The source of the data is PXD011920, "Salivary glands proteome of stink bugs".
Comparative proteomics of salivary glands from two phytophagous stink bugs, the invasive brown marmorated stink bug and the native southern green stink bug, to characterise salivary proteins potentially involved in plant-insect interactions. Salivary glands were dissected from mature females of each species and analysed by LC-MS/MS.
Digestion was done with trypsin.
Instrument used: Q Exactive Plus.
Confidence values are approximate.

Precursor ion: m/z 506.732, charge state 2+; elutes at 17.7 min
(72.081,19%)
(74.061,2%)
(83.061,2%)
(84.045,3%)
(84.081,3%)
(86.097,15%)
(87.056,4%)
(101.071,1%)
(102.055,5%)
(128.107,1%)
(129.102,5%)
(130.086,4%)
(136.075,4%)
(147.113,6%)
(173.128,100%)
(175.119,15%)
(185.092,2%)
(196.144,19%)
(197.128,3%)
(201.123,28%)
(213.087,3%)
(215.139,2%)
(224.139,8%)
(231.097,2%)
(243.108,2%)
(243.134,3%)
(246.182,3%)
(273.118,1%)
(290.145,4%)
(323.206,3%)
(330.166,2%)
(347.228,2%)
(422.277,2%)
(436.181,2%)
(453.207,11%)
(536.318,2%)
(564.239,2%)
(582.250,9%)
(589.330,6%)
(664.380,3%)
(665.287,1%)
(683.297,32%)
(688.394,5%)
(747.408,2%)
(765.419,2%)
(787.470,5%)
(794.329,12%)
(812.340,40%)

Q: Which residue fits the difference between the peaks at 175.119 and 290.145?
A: The residue matching the gap of 115.026 is aspartate (D), residue mass 115.027.

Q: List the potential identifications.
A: SLETEYDR
Estimated confidence: high, 99%

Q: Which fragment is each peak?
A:
* 173.128 = a2
* 812.340 = y6
* 683.297 = y5
* 201.123 = b2
* 86.097 = L/I immonium
* 175.119 = y1
* 794.329 = y6-H2O
* 453.207 = y3
* 582.250 = y4
* 102.055 = E immonium
* 136.075 = Y immonium
* 290.145 = y2
* 84.045 = E-H2O immonium
* 213.087 = int ET-H2O
* 243.134 = int LE
* 436.181 = y3-NH3
* 564.239 = y4-H2O
* 231.097 = int ET
* 74.061 = T immonium
* 330.166 = b3
* 215.139 = int LE-CO
* 665.287 = y5-H2O
* 273.118 = y2-NH3